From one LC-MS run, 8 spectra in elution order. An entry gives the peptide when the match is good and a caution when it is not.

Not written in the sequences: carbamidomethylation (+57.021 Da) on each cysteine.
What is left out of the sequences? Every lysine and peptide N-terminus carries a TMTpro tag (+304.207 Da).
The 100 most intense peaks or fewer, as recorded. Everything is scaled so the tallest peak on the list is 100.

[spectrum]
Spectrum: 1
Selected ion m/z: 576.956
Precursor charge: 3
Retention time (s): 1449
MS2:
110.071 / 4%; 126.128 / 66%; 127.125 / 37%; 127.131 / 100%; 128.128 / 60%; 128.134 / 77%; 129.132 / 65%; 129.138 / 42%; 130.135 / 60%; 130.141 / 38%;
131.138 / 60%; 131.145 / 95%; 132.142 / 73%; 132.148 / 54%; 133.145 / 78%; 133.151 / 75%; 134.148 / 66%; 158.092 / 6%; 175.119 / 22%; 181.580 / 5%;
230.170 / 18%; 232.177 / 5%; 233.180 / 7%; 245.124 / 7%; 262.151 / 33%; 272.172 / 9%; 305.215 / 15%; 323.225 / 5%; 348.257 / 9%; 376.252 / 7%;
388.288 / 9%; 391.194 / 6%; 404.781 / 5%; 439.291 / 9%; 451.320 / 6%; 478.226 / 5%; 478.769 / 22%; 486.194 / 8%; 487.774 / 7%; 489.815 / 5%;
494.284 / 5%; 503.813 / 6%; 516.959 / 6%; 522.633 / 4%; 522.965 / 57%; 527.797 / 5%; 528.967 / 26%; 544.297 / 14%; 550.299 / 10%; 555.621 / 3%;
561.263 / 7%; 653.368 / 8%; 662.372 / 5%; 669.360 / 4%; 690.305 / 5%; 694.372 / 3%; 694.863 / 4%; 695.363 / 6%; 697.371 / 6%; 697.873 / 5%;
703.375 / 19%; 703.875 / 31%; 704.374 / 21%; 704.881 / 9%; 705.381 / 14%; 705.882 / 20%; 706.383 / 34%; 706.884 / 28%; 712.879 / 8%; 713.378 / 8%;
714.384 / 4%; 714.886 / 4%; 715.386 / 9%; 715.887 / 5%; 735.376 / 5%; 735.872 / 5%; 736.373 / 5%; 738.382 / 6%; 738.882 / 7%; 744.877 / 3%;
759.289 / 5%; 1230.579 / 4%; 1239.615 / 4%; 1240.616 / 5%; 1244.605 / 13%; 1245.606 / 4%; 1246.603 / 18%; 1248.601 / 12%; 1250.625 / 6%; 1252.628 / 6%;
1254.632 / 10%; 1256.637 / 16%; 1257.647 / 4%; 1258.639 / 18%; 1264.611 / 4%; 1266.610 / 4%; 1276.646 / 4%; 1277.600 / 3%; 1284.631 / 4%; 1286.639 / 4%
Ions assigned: 126.128 reporter ion; 127.125 reporter ion; 127.131 reporter ion; 128.128 reporter ion; 128.134 reporter ion; 129.132 reporter ion; 129.138 reporter ion; 130.135 reporter ion; 130.141 reporter ion; 131.138 reporter ion; 131.145 reporter ion; 132.142 reporter ion; 132.148 reporter ion; 133.145 reporter ion; 133.151 reporter ion; 134.148 reporter ion; 158.092 y1-NH3; 175.119 y1; 245.124 y2-NH3; 262.151 y2; 305.215 intact tag; 348.257 a1; 376.252 b1; 391.194 y3; 404.781 b2^2; 439.291 b3-H3PO4^2; 478.226 y4; 503.813 b4-H3PO4^2; 544.297 precursor-H3PO4^3; 555.621 precursor-CH4SO^3; 561.263 y5-CH4SO; 690.305 y6-CH4SO
Match: AKS[Phospho]EM[Oxidation]SESR
Certainty: 0.99
PTMs: phosphorylation on S3 and oxidation on M5
Calculated monoisotopic mass: 1727.8410 Da
Taxon: Homo sapiens
Observed mass: 1727.846 Da

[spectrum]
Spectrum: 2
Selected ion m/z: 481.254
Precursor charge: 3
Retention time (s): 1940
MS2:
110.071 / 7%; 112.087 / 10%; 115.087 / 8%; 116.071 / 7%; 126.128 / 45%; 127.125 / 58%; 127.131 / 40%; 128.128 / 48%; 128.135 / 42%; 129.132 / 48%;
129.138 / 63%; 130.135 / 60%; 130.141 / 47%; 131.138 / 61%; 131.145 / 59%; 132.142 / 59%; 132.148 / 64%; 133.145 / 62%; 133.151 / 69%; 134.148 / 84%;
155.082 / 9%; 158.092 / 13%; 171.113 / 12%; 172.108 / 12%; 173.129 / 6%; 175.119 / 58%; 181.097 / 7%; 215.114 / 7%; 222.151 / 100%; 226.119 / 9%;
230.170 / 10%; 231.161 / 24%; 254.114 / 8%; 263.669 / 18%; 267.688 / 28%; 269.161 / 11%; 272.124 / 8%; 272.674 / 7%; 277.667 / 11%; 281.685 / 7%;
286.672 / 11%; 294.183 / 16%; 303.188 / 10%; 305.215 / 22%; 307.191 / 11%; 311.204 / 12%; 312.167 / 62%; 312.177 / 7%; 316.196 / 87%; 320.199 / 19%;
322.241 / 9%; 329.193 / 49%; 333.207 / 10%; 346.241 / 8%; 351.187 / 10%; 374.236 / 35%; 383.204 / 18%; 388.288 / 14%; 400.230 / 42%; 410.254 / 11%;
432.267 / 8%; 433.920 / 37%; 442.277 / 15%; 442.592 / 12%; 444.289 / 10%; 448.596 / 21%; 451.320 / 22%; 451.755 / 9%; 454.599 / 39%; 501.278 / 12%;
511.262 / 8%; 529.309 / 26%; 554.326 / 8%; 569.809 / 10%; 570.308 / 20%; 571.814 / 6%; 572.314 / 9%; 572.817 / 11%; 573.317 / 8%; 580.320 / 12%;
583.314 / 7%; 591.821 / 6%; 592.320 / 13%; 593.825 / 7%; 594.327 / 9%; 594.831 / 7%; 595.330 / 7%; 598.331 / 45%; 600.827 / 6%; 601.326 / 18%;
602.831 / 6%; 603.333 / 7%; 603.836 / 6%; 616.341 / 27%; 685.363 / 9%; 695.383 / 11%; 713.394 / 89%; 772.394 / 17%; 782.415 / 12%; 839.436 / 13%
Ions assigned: 112.087 Imm-R-NH3; 126.128 reporter ion; 127.125 reporter ion; 127.131 reporter ion; 128.128 reporter ion; 128.135 reporter ion; 129.132 reporter ion; 129.138 reporter ion; 130.135 reporter ion; 130.141 reporter ion; 131.138 reporter ion; 131.145 reporter ion; 132.142 reporter ion; 132.148 reporter ion; 133.145 reporter ion; 133.151 reporter ion; 134.148 reporter ion; 158.092 y1-NH3; 175.119 y1; 215.114 y2-NH3; 231.161 b1^2; 254.114 internal PSS-H2O; 272.124 internal PSS; 281.685 b2^2; 305.215 intact tag; 312.167 y3-NH3; 316.196 b3-H3PO4^2; 329.193 y3; 442.277 y4; 448.596 precursor-H3PO4^3; 451.755 b6-H3PO4^2; 529.309 y5; 598.331 y6-H2O; 616.341 y6; 695.383 y7-H2O; 713.394 y7; 782.415 y8-H3PO4
Match: RTS[Phospho]PSSLPGR
Certainty: 0.98
PTMs: phosphorylation on S3
Calculated monoisotopic mass: 1440.7411 Da
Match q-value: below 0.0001
Taxon: Homo sapiens
Observed mass: 1440.740 Da

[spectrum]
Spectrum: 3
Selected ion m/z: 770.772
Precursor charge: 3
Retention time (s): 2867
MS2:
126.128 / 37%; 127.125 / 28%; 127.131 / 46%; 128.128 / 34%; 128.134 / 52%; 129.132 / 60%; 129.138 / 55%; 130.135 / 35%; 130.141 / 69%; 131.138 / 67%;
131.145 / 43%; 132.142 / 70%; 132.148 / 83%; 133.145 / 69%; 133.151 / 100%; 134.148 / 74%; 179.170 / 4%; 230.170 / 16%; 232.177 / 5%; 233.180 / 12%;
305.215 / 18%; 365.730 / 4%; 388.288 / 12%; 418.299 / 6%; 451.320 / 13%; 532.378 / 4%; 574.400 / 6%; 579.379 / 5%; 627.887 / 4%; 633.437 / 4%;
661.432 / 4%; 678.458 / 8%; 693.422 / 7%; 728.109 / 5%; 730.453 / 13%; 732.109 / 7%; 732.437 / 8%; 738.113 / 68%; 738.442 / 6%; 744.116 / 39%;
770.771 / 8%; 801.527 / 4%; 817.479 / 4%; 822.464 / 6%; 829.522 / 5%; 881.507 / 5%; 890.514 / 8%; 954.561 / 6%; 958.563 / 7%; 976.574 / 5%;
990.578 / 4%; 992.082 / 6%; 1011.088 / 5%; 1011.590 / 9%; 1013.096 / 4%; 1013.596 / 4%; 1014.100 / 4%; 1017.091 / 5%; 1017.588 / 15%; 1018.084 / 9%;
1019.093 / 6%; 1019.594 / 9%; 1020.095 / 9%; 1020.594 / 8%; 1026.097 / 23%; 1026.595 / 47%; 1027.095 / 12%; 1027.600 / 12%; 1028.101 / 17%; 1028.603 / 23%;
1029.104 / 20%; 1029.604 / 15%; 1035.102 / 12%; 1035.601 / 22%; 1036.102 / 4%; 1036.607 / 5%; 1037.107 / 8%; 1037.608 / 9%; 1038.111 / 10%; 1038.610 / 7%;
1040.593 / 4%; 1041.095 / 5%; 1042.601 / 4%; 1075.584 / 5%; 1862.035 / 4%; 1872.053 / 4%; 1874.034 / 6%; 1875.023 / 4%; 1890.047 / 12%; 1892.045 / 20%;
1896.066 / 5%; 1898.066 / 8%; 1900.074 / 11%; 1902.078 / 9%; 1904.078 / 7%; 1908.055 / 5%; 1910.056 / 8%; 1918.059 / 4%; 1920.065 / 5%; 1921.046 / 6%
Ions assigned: 126.128 reporter ion; 127.125 reporter ion; 127.131 reporter ion; 128.128 reporter ion; 128.134 reporter ion; 129.132 reporter ion; 129.138 reporter ion; 130.135 reporter ion; 130.141 reporter ion; 131.138 reporter ion; 131.145 reporter ion; 132.142 reporter ion; 132.148 reporter ion; 133.145 reporter ion; 133.151 reporter ion; 134.148 reporter ion; 305.215 intact tag; 365.730 b4-H3PO4^2; 418.299 b1; 451.320 y1; 574.400 b2; 579.379 y2; 627.887 y5^2; 633.437 a3; 661.432 b3; 693.422 y3; 730.453 b4-H3PO4; 738.113 precursor-H3PO4^3; 738.442 precursor-H3PO4^3 13C; 770.771 precursor^3; 817.479 b9-H3PO4^2; 822.464 y4; 829.522 b5-H3PO4; 881.507 b10-H3PO4^2; 958.563 b6-H3PO4
Match: IRSS[Phospho]VEKENQK
Certainty: 0.95
PTMs: phosphorylation on S4
Calculated monoisotopic mass: 2309.2926 Da
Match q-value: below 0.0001
Taxon: Homo sapiens
Observed mass: 2309.294 Da

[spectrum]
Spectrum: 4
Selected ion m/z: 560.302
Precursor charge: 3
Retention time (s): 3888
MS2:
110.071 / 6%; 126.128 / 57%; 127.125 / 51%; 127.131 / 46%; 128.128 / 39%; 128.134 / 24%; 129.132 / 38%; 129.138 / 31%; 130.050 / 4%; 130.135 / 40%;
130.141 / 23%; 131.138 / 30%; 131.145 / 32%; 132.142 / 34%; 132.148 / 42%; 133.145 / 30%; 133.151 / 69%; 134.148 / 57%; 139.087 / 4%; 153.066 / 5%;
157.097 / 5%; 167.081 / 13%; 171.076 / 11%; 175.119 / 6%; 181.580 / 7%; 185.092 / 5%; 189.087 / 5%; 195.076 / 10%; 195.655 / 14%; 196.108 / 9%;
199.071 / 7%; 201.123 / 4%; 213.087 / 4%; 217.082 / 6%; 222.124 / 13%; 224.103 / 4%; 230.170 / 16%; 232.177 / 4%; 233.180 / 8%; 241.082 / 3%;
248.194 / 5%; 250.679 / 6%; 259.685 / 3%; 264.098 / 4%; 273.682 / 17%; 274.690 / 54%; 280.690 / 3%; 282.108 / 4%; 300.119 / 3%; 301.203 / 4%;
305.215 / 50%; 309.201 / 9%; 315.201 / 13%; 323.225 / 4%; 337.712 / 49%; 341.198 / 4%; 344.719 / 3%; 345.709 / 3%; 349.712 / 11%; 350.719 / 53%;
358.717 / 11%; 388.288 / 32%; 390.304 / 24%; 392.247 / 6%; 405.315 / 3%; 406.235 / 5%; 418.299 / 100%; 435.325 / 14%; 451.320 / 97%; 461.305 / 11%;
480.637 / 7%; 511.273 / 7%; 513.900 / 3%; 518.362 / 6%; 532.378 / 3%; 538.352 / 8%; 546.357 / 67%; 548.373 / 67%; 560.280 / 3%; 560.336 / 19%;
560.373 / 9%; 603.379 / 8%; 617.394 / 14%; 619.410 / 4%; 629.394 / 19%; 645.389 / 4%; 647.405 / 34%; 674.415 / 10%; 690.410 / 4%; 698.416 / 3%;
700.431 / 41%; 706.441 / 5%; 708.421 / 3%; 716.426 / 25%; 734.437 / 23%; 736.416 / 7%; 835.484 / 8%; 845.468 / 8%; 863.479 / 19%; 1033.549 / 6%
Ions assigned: 126.128 reporter ion; 127.125 reporter ion; 127.131 reporter ion; 128.128 reporter ion; 128.134 reporter ion; 129.132 reporter ion; 129.138 reporter ion; 130.135 reporter ion; 130.141 reporter ion; 131.138 reporter ion; 131.145 reporter ion; 132.142 reporter ion; 132.148 reporter ion; 133.145 reporter ion; 133.151 reporter ion; 134.148 reporter ion; 171.076 internal TS-H2O; 189.087 internal TS; 199.071 internal SE-H2O; 217.082 internal SE; 274.690 y2^2; 305.215 intact tag; 309.201 y3-H3PO4^2; 390.304 a1; 418.299 b1; 451.320 y1; 518.362 a2; 546.357 b2; 548.373 y2; 617.394 y3-H3PO4; 619.410 a3; 629.394 b3-H2O; 647.405 b3; 706.441 a4; 716.426 b4-H2O; 734.437 b4; 835.484 a5; 845.468 b5-H2O; 863.479 b5; 1033.549 b7-H3PO4
Match: IQTSETS[Phospho]PK
Certainty: 0.98
PTMs: phosphorylation on S7
Calculated monoisotopic mass: 1677.8836 Da
Taxon: Homo sapiens
Observed mass: 1677.884 Da

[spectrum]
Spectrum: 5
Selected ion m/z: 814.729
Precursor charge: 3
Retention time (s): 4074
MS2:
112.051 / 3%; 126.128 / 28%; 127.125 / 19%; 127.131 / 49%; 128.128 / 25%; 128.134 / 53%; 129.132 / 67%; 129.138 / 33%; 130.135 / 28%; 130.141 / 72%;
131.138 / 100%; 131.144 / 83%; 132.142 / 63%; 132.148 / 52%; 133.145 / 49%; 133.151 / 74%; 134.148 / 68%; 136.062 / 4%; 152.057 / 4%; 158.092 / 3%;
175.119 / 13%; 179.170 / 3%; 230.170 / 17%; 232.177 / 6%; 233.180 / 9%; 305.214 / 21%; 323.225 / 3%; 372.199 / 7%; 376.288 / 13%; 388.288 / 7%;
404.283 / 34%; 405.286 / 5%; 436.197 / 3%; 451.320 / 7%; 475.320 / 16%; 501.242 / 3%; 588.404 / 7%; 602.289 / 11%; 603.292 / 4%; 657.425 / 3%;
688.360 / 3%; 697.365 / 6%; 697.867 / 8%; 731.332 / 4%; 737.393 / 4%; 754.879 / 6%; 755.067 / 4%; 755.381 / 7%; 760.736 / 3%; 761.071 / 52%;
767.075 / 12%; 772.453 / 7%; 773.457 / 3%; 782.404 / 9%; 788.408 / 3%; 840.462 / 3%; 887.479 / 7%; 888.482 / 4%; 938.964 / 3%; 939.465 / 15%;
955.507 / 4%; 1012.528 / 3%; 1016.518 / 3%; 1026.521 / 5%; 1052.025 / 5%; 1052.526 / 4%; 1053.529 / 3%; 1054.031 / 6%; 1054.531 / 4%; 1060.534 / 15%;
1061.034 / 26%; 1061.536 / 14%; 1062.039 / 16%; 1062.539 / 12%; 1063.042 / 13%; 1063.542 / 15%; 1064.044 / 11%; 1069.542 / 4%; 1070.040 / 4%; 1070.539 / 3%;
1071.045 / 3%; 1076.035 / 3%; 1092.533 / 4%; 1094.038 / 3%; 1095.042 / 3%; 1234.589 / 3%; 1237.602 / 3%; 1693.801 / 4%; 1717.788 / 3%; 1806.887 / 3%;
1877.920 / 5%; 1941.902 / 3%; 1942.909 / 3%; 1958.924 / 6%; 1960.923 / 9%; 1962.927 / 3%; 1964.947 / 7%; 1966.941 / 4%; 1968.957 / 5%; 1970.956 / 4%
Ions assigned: 126.128 reporter ion; 127.125 reporter ion; 127.131 reporter ion; 128.128 reporter ion; 128.134 reporter ion; 129.132 reporter ion; 129.138 reporter ion; 130.135 reporter ion; 130.141 reporter ion; 131.138 reporter ion; 131.144 reporter ion; 132.142 reporter ion; 132.148 reporter ion; 133.145 reporter ion; 133.151 reporter ion; 134.148 reporter ion; 158.092 y1-NH3; 175.119 y1; 305.214 intact tag; 372.199 y3-CH4SO; 376.288 a1; 404.283 b1; 405.286 b1 13C; 436.197 y3; 475.320 b2; 501.242 y4-CH4SO; 588.404 b3; 602.289 y5-CH4SO; 603.292 y5-CH4SO 13C; 657.425 b4-H3PO4; 731.332 y6-CH4SO; 737.393 b4-H2O; 772.453 b5-H3PO4; 773.457 b5-H3PO4 13C; 887.479 b6-H3PO4; 888.482 b6-H3PO4 13C; 939.465 b11^2; 1016.518 b7-H3PO4
Match: VALS[Phospho]DDETKETENM[Oxidation]R
Certainty: 0.99
PTMs: phosphorylation on S4 and oxidation on M14
Calculated monoisotopic mass: 2441.1642 Da
Taxon: Homo sapiens
Observed mass: 2441.165 Da

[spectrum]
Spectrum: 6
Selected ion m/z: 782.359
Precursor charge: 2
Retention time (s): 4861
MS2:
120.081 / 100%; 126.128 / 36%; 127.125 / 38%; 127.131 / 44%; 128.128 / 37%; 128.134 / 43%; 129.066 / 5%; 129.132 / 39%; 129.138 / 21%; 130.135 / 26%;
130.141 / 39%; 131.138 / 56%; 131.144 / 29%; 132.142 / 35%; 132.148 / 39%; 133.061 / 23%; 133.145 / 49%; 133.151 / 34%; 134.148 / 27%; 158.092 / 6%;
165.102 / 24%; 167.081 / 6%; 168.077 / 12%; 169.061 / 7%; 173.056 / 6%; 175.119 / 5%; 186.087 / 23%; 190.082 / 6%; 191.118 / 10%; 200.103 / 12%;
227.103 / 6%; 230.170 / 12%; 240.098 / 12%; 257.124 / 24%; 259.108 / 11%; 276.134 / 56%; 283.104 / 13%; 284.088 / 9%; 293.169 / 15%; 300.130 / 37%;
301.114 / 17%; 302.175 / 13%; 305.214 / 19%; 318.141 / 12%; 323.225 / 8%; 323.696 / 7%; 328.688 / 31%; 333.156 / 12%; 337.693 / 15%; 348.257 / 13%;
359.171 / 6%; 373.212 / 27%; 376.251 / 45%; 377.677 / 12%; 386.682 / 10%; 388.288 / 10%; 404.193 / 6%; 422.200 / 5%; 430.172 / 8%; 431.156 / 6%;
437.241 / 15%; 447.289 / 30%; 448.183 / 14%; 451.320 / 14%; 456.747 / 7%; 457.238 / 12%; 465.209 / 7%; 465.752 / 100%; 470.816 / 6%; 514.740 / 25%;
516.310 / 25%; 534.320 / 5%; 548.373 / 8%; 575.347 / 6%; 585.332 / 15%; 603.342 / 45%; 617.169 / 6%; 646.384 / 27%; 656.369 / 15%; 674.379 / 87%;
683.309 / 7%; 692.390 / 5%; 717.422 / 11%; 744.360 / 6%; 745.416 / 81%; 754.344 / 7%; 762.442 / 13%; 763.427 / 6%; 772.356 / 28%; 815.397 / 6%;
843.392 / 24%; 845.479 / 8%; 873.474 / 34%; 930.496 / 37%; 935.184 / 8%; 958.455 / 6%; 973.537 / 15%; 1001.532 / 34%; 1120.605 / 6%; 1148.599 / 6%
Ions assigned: 120.081 Imm-F; 126.128 reporter ion; 127.125 reporter ion; 127.131 reporter ion; 128.128 reporter ion; 128.134 reporter ion; 129.066 internal GA; 129.132 reporter ion; 129.138 reporter ion; 130.135 reporter ion; 130.141 reporter ion; 131.138 reporter ion; 131.144 reporter ion; 132.142 reporter ion; 132.148 reporter ion; 133.145 reporter ion; 133.151 reporter ion; 134.148 reporter ion; 158.092 internal QG-CO; 173.056 y2-NH3; 186.087 internal QG; 190.082 y2; 200.103 internal AQ; 257.124 internal AQG; 276.134 internal FQ; 300.130 y3-H2O; 301.114 y3-NH3; 305.214 intact tag; 318.141 y3; 333.156 internal FQG; 348.257 a1; 376.251 b1; 404.193 internal QGAF; 447.289 b2; 448.183 y4-NH3; 465.209 y4; 516.310 b3-H3PO4; 603.342 b4-H3PO4; 674.379 b5-H3PO4; 683.309 b4-H2O; 744.360 a5; 745.416 b6-H3PO4; 754.344 b5-H2O; 772.356 b5; 815.397 a6; 843.392 b6; 873.474 b7-H3PO4; 930.496 b8-H3PO4; 1001.532 b9-H3PO4; 1148.599 b10-H3PO4
Match: AAS[Phospho]SAAQGAFQGN
Certainty: 0.80
Competing matches: AASS[Phospho]AAQGAFQGN (0.20)
Taxon: Homo sapiens
Observed mass: 1562.703 Da

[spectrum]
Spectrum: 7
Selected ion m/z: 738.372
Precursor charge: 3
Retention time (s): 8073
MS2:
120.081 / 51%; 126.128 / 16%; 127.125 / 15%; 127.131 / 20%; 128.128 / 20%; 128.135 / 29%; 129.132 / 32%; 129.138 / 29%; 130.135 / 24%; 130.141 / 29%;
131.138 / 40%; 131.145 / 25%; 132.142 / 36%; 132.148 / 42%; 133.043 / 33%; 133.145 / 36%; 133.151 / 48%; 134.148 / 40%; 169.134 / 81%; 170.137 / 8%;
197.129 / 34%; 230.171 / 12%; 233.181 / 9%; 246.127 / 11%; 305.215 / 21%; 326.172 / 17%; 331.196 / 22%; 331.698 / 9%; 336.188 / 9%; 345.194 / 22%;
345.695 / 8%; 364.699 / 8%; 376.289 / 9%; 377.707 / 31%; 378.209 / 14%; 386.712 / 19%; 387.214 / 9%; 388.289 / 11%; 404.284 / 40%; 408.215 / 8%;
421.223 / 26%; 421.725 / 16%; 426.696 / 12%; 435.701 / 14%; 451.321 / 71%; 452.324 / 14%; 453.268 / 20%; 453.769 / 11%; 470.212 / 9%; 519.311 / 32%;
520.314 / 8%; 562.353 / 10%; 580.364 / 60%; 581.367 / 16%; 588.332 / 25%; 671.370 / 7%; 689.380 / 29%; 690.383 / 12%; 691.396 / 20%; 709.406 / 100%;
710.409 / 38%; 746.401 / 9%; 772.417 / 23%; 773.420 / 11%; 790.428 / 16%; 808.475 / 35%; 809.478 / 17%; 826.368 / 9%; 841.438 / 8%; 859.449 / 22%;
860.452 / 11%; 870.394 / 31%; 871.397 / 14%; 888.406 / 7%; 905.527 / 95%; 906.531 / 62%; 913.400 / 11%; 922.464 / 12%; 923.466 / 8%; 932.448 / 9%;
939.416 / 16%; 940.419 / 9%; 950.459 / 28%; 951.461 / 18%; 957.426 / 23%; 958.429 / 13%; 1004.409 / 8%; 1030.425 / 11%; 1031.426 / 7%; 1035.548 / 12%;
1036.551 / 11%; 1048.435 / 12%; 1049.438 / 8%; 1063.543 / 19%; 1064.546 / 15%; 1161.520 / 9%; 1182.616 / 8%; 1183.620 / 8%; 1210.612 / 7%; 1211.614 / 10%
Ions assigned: 120.081 Imm-F; 126.128 reporter ion; 127.125 reporter ion; 127.131 reporter ion; 128.128 reporter ion; 128.135 reporter ion; 129.132 reporter ion; 129.138 reporter ion; 130.135 reporter ion; 130.141 reporter ion; 131.138 reporter ion; 131.145 reporter ion; 132.142 reporter ion; 132.148 reporter ion; 133.043 Imm-C(cam); 133.145 reporter ion; 133.151 reporter ion; 134.148 reporter ion; 169.134 internal PV-CO; 170.137 internal PV-CO 13C; 197.129 internal PV; 305.215 intact tag; 326.172 internal PVE; 376.289 a1; 404.284 b1; 451.321 y1; 452.324 y1 13C; 453.268 y5^2; 453.769 y5^2 13C; 519.311 b2; 520.314 b2 13C; 562.353 y2-H2O; 580.364 y2; 581.367 y2 13C; 588.332 b3-H3PO4; 689.380 b4-H3PO4; 690.383 b4-H3PO4 13C; 691.396 y3-H2O; 709.406 y3; 710.409 y3 13C; 790.428 b5-H3PO4; 808.475 y4; 809.478 y4 13C; 870.394 b5-H2O; 871.397 b5-H2O 13C; 888.406 b5; 905.527 y5; 906.531 y5 13C; 950.459 b6-H3PO4; 951.461 b6-H3PO4 13C; 1030.425 b6-H2O; 1031.426 b6-H2O 13C; 1048.435 b6; 1049.438 b6 13C; 1063.543 b7-H3PO4; 1064.546 b7-H3PO4 13C; 1161.520 b7; 1210.612 b8-H3PO4; 1211.614 b8-H3PO4 13C
Match: VDS[Phospho]TTCLFPVEEK
Certainty: 0.95
Competing matches: VDST[Phospho]TCLFPVEEK (0.05)
PTMs: phosphorylation on S3
Calculated monoisotopic mass: 2212.0984 Da
Taxon: Homo sapiens
Observed mass: 2212.094 Da

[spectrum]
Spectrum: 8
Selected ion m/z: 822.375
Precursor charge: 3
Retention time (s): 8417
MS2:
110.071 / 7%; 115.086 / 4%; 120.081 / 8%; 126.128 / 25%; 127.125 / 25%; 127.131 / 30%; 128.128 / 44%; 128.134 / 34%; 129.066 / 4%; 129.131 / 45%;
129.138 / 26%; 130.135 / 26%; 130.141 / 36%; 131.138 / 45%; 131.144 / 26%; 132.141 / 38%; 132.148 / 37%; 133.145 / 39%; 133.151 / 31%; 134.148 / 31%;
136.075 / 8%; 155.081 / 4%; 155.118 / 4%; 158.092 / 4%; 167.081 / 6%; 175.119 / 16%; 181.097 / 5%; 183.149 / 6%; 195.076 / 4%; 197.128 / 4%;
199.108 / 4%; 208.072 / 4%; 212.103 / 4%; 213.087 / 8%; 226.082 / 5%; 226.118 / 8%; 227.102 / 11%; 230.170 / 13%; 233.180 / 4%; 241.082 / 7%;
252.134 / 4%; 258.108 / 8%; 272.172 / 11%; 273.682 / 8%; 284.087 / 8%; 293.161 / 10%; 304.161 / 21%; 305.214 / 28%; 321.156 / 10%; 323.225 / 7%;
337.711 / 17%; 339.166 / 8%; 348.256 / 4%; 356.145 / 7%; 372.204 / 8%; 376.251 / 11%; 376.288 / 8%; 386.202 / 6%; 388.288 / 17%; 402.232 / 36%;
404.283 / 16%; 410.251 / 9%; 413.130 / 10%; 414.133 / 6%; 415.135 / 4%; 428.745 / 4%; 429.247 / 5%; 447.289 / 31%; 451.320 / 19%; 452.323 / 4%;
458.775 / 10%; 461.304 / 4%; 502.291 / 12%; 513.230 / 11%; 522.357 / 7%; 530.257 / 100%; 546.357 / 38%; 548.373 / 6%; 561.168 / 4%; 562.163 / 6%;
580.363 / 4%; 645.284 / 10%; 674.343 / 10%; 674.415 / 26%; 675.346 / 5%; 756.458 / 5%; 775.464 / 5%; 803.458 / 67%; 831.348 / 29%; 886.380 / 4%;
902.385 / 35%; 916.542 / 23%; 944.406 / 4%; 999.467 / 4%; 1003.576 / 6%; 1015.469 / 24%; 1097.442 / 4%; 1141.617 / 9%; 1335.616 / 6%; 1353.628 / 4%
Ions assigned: 126.128 reporter ion; 127.125 reporter ion; 127.131 reporter ion; 128.128 reporter ion; 128.134 reporter ion; 129.066 internal AG; 129.131 reporter ion; 129.138 reporter ion; 130.135 reporter ion; 130.141 reporter ion; 131.138 reporter ion; 131.144 reporter ion; 132.141 reporter ion; 132.148 reporter ion; 133.145 reporter ion; 133.151 reporter ion; 134.148 reporter ion; 158.092 y1-NH3; 175.119 y1; 199.108 internal PE-CO; 213.087 internal DP; 227.102 internal PE; 258.108 internal QE; 304.161 y2; 305.214 intact tag; 348.256 a1; 356.145 internal PEE; 376.251 b1; 447.289 b2; 513.230 y4-NH3; 530.257 y4; 546.357 b3; 561.168 internal S[Phospho]S[Phospho]IL; 645.284 y5; 674.415 b4; 775.464 a5; 803.458 b5; 831.348 y7; 902.385 y8; 916.542 b6; 1003.576 b7; 1015.469 y9
Match: AAVQELSS[Phospho]S[Phospho]ILAGEDPEER
Certainty: 0.98
PTMs: phosphorylation on S8 and phosphorylation on S9
Calculated monoisotopic mass: 2464.1096 Da
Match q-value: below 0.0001
Taxon: Homo sapiens
Observed mass: 2464.103 Da

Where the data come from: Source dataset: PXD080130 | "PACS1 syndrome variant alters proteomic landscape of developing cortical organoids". Sample origin: Homo sapiens. Sample conditions: material: cortical organoids. Proteins were subjected to digestion with trypsin. For these measurements the instrument was Orbitrap Fusion Lumos and fragmentation was done by HCD.